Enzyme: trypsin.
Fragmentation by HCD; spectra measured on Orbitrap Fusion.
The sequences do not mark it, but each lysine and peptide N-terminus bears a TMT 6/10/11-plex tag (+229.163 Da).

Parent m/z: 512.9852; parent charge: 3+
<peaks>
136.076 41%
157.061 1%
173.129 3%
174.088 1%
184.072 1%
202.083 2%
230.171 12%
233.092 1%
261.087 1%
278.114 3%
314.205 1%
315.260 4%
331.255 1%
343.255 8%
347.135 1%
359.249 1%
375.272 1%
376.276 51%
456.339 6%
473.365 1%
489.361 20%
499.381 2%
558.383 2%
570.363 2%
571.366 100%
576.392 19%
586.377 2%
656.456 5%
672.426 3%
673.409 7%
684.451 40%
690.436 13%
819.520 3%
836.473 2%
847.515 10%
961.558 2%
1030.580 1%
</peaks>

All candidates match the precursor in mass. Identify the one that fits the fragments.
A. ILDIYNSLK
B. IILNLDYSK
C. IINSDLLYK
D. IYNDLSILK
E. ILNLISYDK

Select A (ILDIYNSLK). b and y ions that find a matching peak: 10 for A, 3 for B, 3 for C, 3 for D and 3 for E.

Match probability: 99%
Fragment assignments: 136.076 is immonium Y; 174.088 is int NS-28; 184.072 is int NS-18; 202.083 is int NS; 230.171 is tag ion; 278.114 is int YN; 315.260 is a1; 343.255 is b1; 359.249 is y1-17; 376.276 is y1; 456.339 is b2; 489.361 is y2; 558.383 is y3-18; 571.366 is b3; 576.392 is y3; 656.456 is a4; 672.426 is y4-18; 673.409 is y4-17; 684.451 is b4; 690.436 is y4; 819.520 is a5; 836.473 is y5-17; 847.515 is b5; 961.558 is b6; 1030.580 is b7-18